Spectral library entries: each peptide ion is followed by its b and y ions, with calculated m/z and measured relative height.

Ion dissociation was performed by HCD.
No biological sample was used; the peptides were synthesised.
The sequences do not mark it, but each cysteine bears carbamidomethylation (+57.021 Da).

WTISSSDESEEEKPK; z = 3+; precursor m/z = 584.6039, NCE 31
- 147.113 , 14 "y1+"
- 244.166 , 51 "y2+"
- 288.134 , 24 "b2+"
- 372.261 , 19 "y3+"
- 423.714 , 5 "y7++"
- 488.250 , 6 "b4+"
- 501.303 , 22 "y4+"
- 545.749 , 8 "y9++"
- 589.265 , 25 "y10++"
- 630.346 , 41 "y5+"
- 632.781 , 34 "y11++"
- 676.297 , 100 "y12++"
- 732.839 , 54 "y13++"
- 759.388 , 22 "y6+"
- 783.362 , 39 "y14++"
- 803.349 , 13 "b14++"
- 846.420 , 51 "y7+"
- 975.463 , 21 "y8+"
- 1090.490 , 21 "y9+"
- 1177.522 , 22 "y10+"
- 1264.554 , 18 "y11+"
- 1351.586 , 27 "y12+"

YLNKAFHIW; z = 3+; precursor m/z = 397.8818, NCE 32
- 205.097 , 100 "y1+"
- 277.155 , 25 "b2+"
- 318.181 , 33 "y2+"
- 401.224 , 17 "y6++"
- 455.240 , 33 "y3+"
- 458.245 , 17 "y7++"
- 602.309 , 17 "y4+"
- 673.346 , 33 "y5+"
- 801.441 , 33 "y6+"
- 874.457 , 17 "b7+"
- 915.484 , 17 "y7+"

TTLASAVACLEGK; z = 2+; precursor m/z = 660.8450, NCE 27
- 147.113 , 2 "y1+"
- 203.103 , 33 "b2+"
- 204.134 , 13 "y2+"
- 316.187 , 24 "b3+"
- 333.177 , 8 "y3+"
- 387.224 , 19 "b4+"
- 446.261 , 8 "y4+"
- 467.737 , 2 "y9++"
- 474.256 , 4 "b5+"
- 545.293 , 7 "b6+"
- 559.797 , 7 "y11++"
- 606.292 , 19 "y5+"
- 610.321 , 2 "y12++"
- 644.361 , 3 "b7+"
- 677.329 , 53 "y6+"
- 715.398 , 2 "b8+"
- 776.397 , 49 "y7+"
- 847.434 , 40 "y8+"
- 934.466 , 100 "y9+"
- 1005.503 , 74 "y10+"
- 1118.587 , 39 "y11+"

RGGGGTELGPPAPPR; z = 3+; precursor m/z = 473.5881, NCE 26
- 175.119 , 1 "y1+"
- 185.116 , 2 "y3++"
- 269.161 , 13 "y5++"
- 308.146 , 3 "b7++"
- 317.687 , 100 "y6++"
- 346.198 , 6 "y7++"
- 364.688 , 6 "b8++"
- 369.224 , 10 "y3+"
- 385.194 , 1 "b5+"
- 393.199 , 6 "b9++"
- 440.262 , 5 "y4+"
- 441.725 , 3 "b10++"
- 486.242 , 5 "b6+"
- 537.314 , 74 "y5+"
- 615.284 , 55 "b7+"
- 634.367 , 36 "y6+"
- 691.389 , 22 "y7+"
- 728.369 , 18 "b8+"
- 785.390 , 69 "b9+"
- 804.473 , 2 "y8+"

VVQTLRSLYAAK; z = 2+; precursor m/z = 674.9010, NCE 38
- 147.113 , 100 "y1+"
- 199.144 , 24 "b2+"
- 218.150 , 71 "y2+"
- 289.187 , 38 "y3+"
- 327.203 , 15 "b3+"
- 452.250 , 14 "y4+"
- 575.833 , 4 "y10++"
- 625.367 , 19 "y11++"
- 652.366 , 5 "y6+"
- 697.436 , 18 "b6+"
- 784.468 , 19 "b7+"
- 897.552 , 60 "b8+"
- 921.552 , 13 "y8+"
- 1022.599 , 58 "y9+"
- 1060.615 , 44 "b9+"
- 1131.652 , 36 "b10+"
- 1150.658 , 61 "y10+"
- 1202.689 , 20 "b11+"
- 1249.726 , 8 "y11+"

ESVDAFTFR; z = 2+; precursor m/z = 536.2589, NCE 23
- 175.119 , 6 "y1+"
- 217.082 , 15 "b2+"
- 316.150 , 3 "b3+"
- 322.187 , 19 "y2+"
- 378.687 , 3 "y6++"
- 423.235 , 75 "y3+"
- 428.222 , 14 "y7++"
- 431.177 , 5 "b4+"
- 471.738 , 2 "y8++"
- 502.214 , 4 "b5+"
- 570.303 , 100 "y4+"
- 641.341 , 51 "y5+"
- 649.283 , 1 "b6+"
- 756.367 , 90 "y6+"
- 855.436 , 25 "y7+"
- 942.468 , 4 "y8+"

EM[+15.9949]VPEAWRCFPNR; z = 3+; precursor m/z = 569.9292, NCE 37
- 175.119 , 12 "y1+"
- 277.085 , 14 "b2+"
- 386.215 , 6 "y3+"
- 425.211 , 2 "y6++"
- 518.251 , 3 "y7++"
- 533.283 , 2 "y4+"
- 553.769 , 23 "y8++"
- 618.291 , 15 "y9++"
- 666.817 , 100 "y10++"
- 693.314 , 7 "y5+"
- 716.351 , 27 "y11++"

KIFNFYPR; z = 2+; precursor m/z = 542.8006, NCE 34
- 175.119 , 8 "y1+"
- 242.186 , 11 "b2+"
- 272.172 , 17 "y2+"
- 389.255 , 4 "b3+"
- 435.235 , 13 "y3+"
- 582.303 , 15 "y4+"
- 696.346 , 24 "y5+"
- 843.415 , 100 "y6+"
- 956.499 , 32 "y7+"

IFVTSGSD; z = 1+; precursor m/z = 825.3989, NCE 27
- 134.045 , 1 "y1+"
- 221.077 , 8 "y2+"
- 261.160 , 100 "b2+"
- 278.098 , 24 "y3+"
- 360.228 , 48 "b3+"
- 365.130 , 26 "y4+"
- 461.276 , 46 "b4+"
- 466.178 , 100 "y5+"
- 548.308 , 11 "b5+"
- 565.246 , 42 "y6+"
- 605.329 , 14 "b6+"
- 692.361 , 12 "b7+"
- 712.315 , 6 "y7+"